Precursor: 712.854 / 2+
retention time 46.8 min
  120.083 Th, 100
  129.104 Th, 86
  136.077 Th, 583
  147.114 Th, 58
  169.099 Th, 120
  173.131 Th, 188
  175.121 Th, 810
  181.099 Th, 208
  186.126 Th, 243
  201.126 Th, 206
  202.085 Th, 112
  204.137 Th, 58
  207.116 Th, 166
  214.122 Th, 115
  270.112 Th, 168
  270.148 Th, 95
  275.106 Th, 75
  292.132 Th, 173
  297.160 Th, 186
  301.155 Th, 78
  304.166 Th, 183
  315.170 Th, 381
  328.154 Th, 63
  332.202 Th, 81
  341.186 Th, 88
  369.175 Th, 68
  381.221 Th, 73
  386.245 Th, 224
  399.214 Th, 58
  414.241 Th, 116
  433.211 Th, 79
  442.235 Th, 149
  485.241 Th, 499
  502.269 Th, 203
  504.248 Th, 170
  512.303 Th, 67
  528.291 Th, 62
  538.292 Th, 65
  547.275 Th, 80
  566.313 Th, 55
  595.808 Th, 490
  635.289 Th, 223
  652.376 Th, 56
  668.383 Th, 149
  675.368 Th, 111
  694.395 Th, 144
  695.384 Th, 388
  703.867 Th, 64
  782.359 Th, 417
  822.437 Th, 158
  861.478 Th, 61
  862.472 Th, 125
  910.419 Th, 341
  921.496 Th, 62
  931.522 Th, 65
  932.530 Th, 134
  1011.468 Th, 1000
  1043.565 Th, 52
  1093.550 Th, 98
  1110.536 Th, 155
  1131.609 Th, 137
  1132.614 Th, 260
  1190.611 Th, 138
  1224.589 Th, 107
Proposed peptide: LSNVTQFMAEER
How sure: near certain, 99%
Modifications: none
Elemental formula: C60H97N17O21S
Cleavages seen: 10 of 11
Labelled peaks: 120.083 [immonium F] | 173.131 [a2] | 175.121 [y1] | 186.126 [NV-CO internal] | 201.126 [b2] | 202.085 [SN internal] | 214.122 [NV internal] | 297.160 [b3-H2O] | 301.155 [SNV internal] | 304.166 [y2] | 315.170 [b3] | 386.245 [a4] | 414.241 [b4] | 433.211 [y3] | 504.248 [y4] | 635.289 [y5] | 782.359 [y6] | 910.419 [y7] | 1011.468 [y8] | 1110.536 [y9] | 1224.589 [y10]

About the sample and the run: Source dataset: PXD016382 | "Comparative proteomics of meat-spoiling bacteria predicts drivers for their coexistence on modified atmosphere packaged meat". Conditions of this sample: material: bacterial cells; medium: meat simulation medium; time: exponential growth phase. The proteins had been digested by trypsin. How were the spectra acquired? On Q Exactive HF-X, using HCD.